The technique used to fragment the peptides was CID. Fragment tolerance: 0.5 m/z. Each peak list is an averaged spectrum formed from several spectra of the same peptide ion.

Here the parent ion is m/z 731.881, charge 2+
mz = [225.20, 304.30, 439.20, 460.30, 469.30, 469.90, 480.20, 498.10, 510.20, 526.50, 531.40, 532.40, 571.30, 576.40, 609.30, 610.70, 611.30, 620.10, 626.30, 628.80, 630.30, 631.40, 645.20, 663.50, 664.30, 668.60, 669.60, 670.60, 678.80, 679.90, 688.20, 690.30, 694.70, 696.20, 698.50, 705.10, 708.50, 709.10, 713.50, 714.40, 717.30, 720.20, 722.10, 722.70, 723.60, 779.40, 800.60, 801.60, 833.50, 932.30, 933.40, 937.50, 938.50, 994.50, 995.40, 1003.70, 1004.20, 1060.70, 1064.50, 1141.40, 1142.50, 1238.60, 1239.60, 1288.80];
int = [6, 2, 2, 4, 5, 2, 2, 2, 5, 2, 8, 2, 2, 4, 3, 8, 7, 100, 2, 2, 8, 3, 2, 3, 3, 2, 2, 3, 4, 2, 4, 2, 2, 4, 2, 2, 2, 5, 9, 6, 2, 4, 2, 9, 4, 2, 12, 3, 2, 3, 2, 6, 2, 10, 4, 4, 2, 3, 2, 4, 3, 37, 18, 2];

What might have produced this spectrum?
1. SHPFGHAVVAGVER: confident, 99%

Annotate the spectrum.
620.10 = y12²⁺ | 1238.60 = y12 | 1239.60 = y12 M+1 | 800.60 = y8 | 994.50 = y10 | 722.70 = precursor-H2O²⁺ | 610.70 = y12-H2O²⁺ | 630.30 = y6 | 531.40 = y5 | 225.20 = b2 | 937.50 = y9 | 469.30 = b4 | 460.30 = y4 | 1003.70 = b10 | 995.40 = y10 M+1 | 801.60 = y8 M+1 | 1060.70 = b11 | 663.50 = b6 | 631.40 = y6 M+1 | 833.50 = b8 | 938.50 = y9 M+1 | 1288.80 = b13 | 532.40 = y5 M+1

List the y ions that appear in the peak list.
y4, y5, y6, y8, y9, y10 and y12.